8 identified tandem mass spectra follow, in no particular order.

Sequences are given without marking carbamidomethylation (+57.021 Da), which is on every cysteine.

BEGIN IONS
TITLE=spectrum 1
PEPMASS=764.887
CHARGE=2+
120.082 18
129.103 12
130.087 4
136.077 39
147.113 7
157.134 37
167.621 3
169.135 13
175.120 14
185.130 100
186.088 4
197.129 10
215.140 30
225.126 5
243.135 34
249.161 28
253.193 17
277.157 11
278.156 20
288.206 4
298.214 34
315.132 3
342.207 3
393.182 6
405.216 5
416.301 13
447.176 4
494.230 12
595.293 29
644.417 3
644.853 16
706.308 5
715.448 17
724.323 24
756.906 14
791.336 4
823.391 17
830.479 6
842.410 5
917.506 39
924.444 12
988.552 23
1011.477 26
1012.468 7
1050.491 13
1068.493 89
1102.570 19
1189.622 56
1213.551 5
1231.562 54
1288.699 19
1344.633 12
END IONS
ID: IALYGSTVETTDMK (almost certain)
Mods: none; Chemical formula: C66H109N15O24S; Theoretical neutral mass: 1527.7491 Da; Source protein: PITH domain-containing protein At3g04780 (At3g04780, Q9SQZ9); Protein positions: 155-168; Order not fixed by the main ion series: I1-A2, E9-T10
What each peak is: 147.113 [y1] | 278.156 [y2] | 393.182 [y3] | 494.230 [y4] | 724.323 [y6] | 823.391 [y7] | 924.444 [y8] | 1011.477 [y9] | 1068.493 [y10] | 1231.562 [y11] | 1344.633 [y12] | 185.130 [b2] | 298.214 [b3] | 129.103 [y1-H2O] | 130.087 [y1-NH3] | 706.308 [y6-H2O] | 1050.491 [y10-H2O] | 1213.551 [y11-H2O] | 157.134 [a2] | 249.161 [internal-LY-CO] | 277.157 [internal-LY] | 405.216 [internal-ALYG] | 447.176 [internal-ETTD] | 136.077 [imm Y]

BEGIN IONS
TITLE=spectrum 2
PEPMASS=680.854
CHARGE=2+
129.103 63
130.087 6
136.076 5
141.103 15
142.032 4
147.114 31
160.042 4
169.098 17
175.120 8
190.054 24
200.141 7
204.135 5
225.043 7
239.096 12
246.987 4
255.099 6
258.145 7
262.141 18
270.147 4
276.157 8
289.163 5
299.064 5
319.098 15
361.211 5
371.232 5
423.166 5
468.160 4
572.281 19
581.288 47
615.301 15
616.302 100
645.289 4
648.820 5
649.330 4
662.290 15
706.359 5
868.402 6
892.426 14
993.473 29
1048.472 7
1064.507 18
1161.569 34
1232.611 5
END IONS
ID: KAPATGETETVEK (almost certain)
Mods: none; Chemical formula: C57H97N15O23; Theoretical neutral mass: 1359.6882 Da; Order not fixed by the main ion series: G6-E7, T8-V11
What each peak is: 147.114 [y1] | 276.157 [y2] | 706.359 [y6] | 892.426 [y8] | 993.473 [y9] | 1064.507 [y10] | 1161.569 [y11] | 581.288 [y11^2] | 1232.611 [y12] | 200.141 [b2] | 129.103 [y1-H2O] | 130.087 [y1-NH3] | 258.145 [y2-H2O] | 572.281 [y11-H2O^2] | 868.402 [b9-NH3] | 270.147 [internal-PAT]

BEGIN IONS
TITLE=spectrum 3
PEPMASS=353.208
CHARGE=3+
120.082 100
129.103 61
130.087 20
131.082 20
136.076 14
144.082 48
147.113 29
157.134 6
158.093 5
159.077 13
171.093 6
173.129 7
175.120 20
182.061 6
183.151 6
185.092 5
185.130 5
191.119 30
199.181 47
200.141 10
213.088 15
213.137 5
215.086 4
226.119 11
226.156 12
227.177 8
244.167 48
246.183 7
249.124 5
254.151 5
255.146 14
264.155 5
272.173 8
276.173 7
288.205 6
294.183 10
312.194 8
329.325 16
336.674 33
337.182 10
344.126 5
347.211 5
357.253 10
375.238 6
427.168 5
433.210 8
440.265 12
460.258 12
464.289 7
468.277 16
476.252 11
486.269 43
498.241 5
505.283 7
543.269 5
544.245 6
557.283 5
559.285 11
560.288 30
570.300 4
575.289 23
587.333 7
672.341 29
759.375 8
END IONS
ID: AKFEPQLPK (almost certain)
Mods: none; Chemical formula: C50H80N12O13; Theoretical neutral mass: 1056.5968 Da; Order not fixed by the main ion series: A1-K2, P5-Q6
What each peak is: 147.113 [y1] | 244.167 [y2] | 357.253 [y3] | 200.141 [b2] | 347.211 [b3] | 476.252 [b4] | 129.103 [y1-H2O] | 130.087 [y1-NH3] | 226.156 [y2-H2O] | 120.082 [imm F]

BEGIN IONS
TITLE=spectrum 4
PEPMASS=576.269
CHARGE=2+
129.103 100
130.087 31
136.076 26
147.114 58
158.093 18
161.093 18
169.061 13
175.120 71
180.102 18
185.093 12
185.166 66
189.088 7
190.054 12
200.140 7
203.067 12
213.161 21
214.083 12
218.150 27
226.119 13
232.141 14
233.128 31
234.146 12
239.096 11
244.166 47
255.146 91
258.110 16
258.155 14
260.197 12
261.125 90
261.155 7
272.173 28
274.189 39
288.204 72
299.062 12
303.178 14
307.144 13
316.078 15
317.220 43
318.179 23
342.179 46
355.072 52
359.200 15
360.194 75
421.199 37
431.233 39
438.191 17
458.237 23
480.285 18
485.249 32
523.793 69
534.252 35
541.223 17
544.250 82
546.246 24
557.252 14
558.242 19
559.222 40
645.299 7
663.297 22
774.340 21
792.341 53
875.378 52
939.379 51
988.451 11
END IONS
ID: VLM[+15.9949]EESEGNK (almost certain)
Mods: oxidation on M3; Chemical formula: C46H78N12O20S; Theoretical neutral mass: 1150.5176 Da; Order not fixed by the main ion series: V1-L2, S6-E7
What each peak is: 147.114 [y1] | 261.155 [y2] | 318.179 [y3] | 534.252 [y5] | 663.297 [y6] | 792.341 [y7] | 939.379 [y8] | 213.161 [b2] | 360.194 [b3] | 129.103 [y1-H2O] | 130.087 [y1-NH3] | 774.340 [y7-H2O] | 875.378 [y8-CH4SO] | 185.166 [a2]

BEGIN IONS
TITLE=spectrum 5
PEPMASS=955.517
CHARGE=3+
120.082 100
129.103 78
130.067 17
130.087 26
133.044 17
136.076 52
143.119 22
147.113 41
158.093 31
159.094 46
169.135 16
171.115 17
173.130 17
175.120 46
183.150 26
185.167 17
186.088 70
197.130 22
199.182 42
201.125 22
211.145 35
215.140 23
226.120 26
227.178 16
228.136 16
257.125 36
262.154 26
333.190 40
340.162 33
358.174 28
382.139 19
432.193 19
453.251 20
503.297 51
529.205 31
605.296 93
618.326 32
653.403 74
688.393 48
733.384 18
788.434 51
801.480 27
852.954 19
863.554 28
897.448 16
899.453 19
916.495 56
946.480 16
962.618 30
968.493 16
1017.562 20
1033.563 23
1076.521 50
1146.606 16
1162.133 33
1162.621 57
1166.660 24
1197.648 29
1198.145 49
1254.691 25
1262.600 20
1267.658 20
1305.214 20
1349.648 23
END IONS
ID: NAATLAGSLFTLHSSQVHIDLPTLTEK (highly likely)
Mods: none; Chemical formula: C127H206N34O41; Theoretical neutral mass: 2863.5080 Da; Order not fixed by the main ion series: N1-A2, G7-L9, F10-L12, H13-V17, H18-I19, P22-E26
What each peak is: 147.113 [y1] | 688.393 [y6] | 801.480 [y7] | 916.495 [y8] | 1166.660 [y10] | 852.954 [y15^2] | 1033.563 [y18^2] | 1162.133 [y21^2] | 1197.648 [y22^2] | 186.088 [b2] | 257.125 [b3] | 358.174 [b4] | 129.103 [y1-H2O] | 130.087 [y1-NH3] | 130.067 [y2-NH3^2] | 340.162 [b4-H2O] | 453.251 [b5-H2O] | 158.093 [a2] | 120.082 [imm F] | 1198.145 [y22^2+i]

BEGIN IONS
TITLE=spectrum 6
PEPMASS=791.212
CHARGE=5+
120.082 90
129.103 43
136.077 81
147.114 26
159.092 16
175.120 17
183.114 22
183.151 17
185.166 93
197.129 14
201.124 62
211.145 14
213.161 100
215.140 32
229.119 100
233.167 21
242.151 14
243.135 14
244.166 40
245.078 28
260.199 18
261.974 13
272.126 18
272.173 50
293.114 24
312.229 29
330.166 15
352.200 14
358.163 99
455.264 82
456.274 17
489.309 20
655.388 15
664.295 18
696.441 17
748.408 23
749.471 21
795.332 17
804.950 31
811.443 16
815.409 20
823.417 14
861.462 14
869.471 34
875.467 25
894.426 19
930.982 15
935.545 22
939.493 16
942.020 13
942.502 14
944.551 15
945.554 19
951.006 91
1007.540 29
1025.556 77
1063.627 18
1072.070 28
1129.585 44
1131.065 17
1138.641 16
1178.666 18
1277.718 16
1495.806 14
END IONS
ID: VLVLDGVIQLTERDECAYQEMITHLPLCSIPNPK (highly likely)
Mods: only the fixed ones; Chemical formula: C173H283N45O54S3; Theoretical neutral mass: 3950.9944 Da; Order not fixed by the main ion series: V1-L2, L4-V7, I8-Y18, E20-H24, P26-L27, S29-I30, P31-N32
What each peak is: 147.114 [y1] | 244.166 [y2] | 455.264 [y4] | 655.388 [y6] | 815.409 [y7] | 1025.556 [y9] | 1138.641 [y10] | 875.467 [y15^2] | 939.493 [y16^2] | 213.161 [b2] | 312.229 [b3] | 696.441 [b7] | 129.103 [y1-H2O] | 1007.540 [y9-H2O] | 930.982 [y16-NH3^2] | 185.166 [a2] | 272.126 [internal-DGV] | 352.200 [internal-ITH] | 136.077 [imm Y]

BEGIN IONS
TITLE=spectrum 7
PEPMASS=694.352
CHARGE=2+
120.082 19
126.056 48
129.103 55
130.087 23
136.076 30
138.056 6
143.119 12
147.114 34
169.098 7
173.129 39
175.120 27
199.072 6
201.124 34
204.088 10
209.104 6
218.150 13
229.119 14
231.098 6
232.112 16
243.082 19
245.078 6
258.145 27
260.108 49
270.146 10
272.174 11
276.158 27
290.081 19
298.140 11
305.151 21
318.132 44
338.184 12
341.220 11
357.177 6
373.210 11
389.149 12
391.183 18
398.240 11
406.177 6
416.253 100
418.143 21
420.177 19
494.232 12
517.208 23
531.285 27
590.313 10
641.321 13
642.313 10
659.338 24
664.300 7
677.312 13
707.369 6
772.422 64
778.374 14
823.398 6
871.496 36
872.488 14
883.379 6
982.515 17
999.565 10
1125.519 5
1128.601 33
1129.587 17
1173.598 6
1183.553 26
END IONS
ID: VCEQVLQDPTAK (almost certain)
Mods: only the fixed ones; Chemical formula: C58H98N16O21S; Theoretical neutral mass: 1386.6813 Da; Source protein: DNAJ heat shock N-terminal domain-containing protein (At1g21080, F4HWD5); Protein positions: 281-292; Order not fixed by the main ion series: V1-C2, P9-T10
What each peak is: 147.114 [y1] | 218.150 [y2] | 416.253 [y4] | 531.285 [y5] | 659.338 [y6] | 772.422 [y7] | 871.496 [y8] | 999.565 [y9] | 1128.601 [y10] | 260.108 [b2] | 389.149 [b3] | 517.208 [b4] | 129.103 [y1-H2O] | 130.087 [y1-NH3] | 201.124 [y2-NH3] | 398.240 [y4-H2O] | 641.321 [y6-H2O] | 642.313 [y6-NH3] | 982.515 [y9-NH3] | 232.112 [a2] | 270.146 [internal-PTA] | 290.081 [internal-CE] | 341.220 [internal-QVL] | 357.177 [internal-EQV] | 418.143 [internal-CEQ]

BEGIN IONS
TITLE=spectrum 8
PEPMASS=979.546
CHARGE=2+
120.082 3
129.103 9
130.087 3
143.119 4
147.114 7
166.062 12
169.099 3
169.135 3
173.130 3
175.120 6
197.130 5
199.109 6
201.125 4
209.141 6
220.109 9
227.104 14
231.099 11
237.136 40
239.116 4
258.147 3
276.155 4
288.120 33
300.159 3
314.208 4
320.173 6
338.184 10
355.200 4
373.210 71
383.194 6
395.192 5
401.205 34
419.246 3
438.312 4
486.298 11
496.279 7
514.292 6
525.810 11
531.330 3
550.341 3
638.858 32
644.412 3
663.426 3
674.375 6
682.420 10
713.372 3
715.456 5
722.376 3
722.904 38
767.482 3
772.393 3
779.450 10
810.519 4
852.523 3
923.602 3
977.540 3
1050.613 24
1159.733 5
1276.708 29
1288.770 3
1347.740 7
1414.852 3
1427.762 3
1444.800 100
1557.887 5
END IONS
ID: TEGIIPAPEPTHAIAATIR (almost certain)
Mods: none; Chemical formula: C87H144N24O27; Theoretical neutral mass: 1957.0633 Da; Order not fixed by the main ion series: T1-E2, P8-E9, P10-H12, A15-I18
What each peak is: 175.120 [y1] | 531.330 [y5] | 644.412 [y6] | 715.456 [y7] | 1050.613 [y10] | 525.810 [y10^2] | 1276.708 [y12] | 638.858 [y12^2] | 1347.740 [y13] | 674.375 [y13^2] | 1444.800 [y14] | 722.904 [y14^2] | 1557.887 [y15] | 779.450 [y15^2] | 231.099 [b2] | 288.120 [b3] | 401.205 [b4] | 514.292 [b5] | 1427.762 [b14] | 383.194 [b4-H2O] | 496.279 [b5-H2O] | 373.210 [a4] | 486.298 [a5] | 169.099 [internal-PA] | 199.109 [internal-PT] | 227.104 [internal-PE] | 239.116 [internal-TH] | 300.159 [internal-EGI] | 395.192 [internal-PAPE]

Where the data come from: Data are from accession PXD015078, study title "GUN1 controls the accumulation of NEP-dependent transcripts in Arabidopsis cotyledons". Source organism: Arabidopsis thaliana. The proteins had been digested by trypsin. Run on Q Exactive.